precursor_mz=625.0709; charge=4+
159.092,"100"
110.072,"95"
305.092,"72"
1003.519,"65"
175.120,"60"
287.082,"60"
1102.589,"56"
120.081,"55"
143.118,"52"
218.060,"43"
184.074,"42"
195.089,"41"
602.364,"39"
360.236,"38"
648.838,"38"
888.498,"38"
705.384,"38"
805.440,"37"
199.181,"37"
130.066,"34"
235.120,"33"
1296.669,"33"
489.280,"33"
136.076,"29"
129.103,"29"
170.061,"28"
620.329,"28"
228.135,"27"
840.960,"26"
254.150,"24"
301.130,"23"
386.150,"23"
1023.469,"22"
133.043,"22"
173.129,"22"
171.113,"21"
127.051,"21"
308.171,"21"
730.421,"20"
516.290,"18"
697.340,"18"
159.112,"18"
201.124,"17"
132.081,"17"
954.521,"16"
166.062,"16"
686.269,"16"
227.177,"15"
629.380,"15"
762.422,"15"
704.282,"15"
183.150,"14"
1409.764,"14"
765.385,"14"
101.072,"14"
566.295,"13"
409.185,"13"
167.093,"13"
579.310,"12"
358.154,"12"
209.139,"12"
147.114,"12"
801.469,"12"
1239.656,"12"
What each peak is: {"175.120": "y1", "360.236": "y3", "489.280": "y4", "602.364": "y5", "730.421": "y6", "801.469": "y7", "888.498": "y8", "1003.519": "y9", "1102.589": "y10", "1239.656": "y11", "620.329": "y11²⁺", "1296.669": "y12", "648.838": "y12²⁺", "1409.764": "y13", "705.384": "y13²⁺", "805.440": "y15²⁺", "840.960": "y16²⁺", "954.521": "y19²⁺", "218.060": "b2", "305.092": "b3", "704.282": "b7", "287.082": "b3-H2O", "386.150": "b4-H2O", "686.269": "b7-H2O", "133.043": "a1", "143.118": "internal-GL-CO", "167.093": "internal-GH-CO", "171.113": "internal-GL", "173.129": "internal-SI-CO", "195.089": "internal-GH", "199.181": "internal-II-CO", "201.124": "internal-SI", "227.177": "internal-II", "228.135": "internal-GGL", "301.130": "internal-WGG", "308.171": "internal-IGH", "409.185": "internal-GHVD", "101.072": "imm Q", "110.072": "imm H", "159.092": "imm W"}
Ranking:
#1 C[+57.0215]GSVWGGLASIIGHVDSAQLEGKR, probability 0.99
Modified residues: carbamidomethylation on C1; Monoisotopic mass: 2496.2543 Da; Precursor error: +0.1 ppm; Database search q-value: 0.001; Observed mass: 2496.254 Da; Specificity: one end was not made by the enzyme

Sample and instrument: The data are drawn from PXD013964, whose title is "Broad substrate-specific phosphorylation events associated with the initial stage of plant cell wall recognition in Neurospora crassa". Biological source: Neurospora crassa. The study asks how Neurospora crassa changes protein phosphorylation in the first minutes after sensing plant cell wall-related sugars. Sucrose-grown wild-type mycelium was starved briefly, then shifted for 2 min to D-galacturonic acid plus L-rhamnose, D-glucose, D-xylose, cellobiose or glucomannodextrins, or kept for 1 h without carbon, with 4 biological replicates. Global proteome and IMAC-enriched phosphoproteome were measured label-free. The sample: strain: FGSC 2489; genotype: wild type; medium: Vogel's salts, pre-grown on 2% sucrose; treatment: D-xylose; dose: 2 mM; time: 2 minute. Proteolytic enzyme: trypsin. Instrument of acquisition: Q Exactive.